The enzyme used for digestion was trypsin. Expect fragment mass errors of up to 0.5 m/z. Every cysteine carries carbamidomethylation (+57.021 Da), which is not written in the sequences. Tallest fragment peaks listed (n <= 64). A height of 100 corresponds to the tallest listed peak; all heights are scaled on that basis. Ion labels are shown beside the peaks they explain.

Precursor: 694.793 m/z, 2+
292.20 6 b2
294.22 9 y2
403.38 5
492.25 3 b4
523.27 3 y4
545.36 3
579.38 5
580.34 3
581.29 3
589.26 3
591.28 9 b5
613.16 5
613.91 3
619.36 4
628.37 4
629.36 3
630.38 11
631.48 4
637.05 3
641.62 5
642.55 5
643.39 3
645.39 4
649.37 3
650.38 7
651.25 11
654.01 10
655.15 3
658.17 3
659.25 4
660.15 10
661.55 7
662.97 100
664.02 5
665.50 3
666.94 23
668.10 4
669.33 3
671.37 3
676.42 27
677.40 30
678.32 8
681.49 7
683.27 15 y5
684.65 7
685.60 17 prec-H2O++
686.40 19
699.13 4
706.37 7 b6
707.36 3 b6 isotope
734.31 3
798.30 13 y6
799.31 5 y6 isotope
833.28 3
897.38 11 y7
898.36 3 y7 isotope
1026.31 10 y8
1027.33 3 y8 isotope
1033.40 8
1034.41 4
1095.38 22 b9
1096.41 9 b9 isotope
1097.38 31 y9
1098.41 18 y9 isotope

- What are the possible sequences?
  {"YKAEVDCDNM[Oxidation]K": "99%"}